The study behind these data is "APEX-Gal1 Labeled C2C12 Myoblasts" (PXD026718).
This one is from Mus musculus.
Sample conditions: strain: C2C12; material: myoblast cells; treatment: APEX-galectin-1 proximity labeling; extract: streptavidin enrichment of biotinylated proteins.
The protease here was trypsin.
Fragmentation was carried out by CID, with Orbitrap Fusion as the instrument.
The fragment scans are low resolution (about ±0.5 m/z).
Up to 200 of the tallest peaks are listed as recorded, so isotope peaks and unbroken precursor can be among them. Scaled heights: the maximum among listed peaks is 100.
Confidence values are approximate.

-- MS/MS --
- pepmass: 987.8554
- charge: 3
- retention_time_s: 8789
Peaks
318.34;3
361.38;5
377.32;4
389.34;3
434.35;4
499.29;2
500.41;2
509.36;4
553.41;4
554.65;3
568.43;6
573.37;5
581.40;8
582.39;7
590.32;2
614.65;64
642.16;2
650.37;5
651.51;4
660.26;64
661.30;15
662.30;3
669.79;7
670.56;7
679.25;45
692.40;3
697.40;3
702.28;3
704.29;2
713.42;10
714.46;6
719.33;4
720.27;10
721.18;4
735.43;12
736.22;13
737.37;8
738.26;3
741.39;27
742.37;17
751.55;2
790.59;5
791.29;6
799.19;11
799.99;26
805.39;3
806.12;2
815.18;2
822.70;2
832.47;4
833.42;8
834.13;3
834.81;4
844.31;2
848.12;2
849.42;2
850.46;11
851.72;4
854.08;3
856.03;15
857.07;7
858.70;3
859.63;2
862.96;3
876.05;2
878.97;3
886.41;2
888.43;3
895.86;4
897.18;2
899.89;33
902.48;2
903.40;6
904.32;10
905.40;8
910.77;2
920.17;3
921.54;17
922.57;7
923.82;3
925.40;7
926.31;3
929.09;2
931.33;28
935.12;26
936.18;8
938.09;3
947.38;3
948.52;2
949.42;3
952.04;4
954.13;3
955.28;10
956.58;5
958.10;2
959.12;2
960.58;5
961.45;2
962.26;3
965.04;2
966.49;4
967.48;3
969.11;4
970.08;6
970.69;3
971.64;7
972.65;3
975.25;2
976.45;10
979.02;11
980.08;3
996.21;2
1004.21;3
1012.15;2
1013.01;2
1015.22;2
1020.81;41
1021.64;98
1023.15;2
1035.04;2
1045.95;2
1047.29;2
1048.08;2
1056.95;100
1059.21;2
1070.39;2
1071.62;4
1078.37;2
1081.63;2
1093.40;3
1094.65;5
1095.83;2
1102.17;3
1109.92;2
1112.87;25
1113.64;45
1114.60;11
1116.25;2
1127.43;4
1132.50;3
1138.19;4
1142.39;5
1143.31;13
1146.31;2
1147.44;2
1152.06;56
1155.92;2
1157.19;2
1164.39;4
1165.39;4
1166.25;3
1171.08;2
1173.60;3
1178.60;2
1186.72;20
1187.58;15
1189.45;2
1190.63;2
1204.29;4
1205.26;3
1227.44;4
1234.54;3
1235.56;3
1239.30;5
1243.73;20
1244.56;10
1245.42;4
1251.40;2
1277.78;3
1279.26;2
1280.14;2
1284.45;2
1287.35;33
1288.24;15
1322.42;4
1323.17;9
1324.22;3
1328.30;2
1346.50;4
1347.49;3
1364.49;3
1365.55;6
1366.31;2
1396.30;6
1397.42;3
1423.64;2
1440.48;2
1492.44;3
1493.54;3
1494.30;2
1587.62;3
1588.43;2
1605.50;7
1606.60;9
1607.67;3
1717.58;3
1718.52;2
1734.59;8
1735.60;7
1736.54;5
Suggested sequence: VAFASNFLAGDASLQIEPLK[TMT6plex]PSDEGR
Match probability: 99%
Not ruled out: none found
Chemical formula: C129[13C]4H210N33[15N]O42
Error: -0.1 ppm
Matched intensity: 45%
Source protein: CXADR-like membrane protein (Clmp, Q8R373)
Residues: 82-107
Species: Mus musculus
Observed mass: 2960.544 Da
Fragment annotation: 389.34 is b4 | 590.32 is b6 | 614.65 is y9++ | 660.26 is y6 | 661.30 is y6 isotope | 679.25 is y10++ | 720.27 is b7-NH3 | 721.18 is b7-NH3 isotope | 735.43 is y11++ | 833.42 is b8-NH3 | 850.46 is b8 | 856.03 is y13++ | 899.89 is y14++ | 904.32 is b9-NH3 | 905.40 is b9-NH3 isotope | 921.54 is b9 | 922.57 is b9 isotope | 931.33 is y24+++ | 935.12 is y15++ | 955.28 is y25+++ | 1020.81 is y17++ | 1056.95 is y18++ | 1112.87 is y19++ or y8-H2O | 1152.06 is b20++ | 1186.72 is y20++ | 1243.73 is y21++ or b22++ | 1287.35 is y22++ | 1323.17 is y23++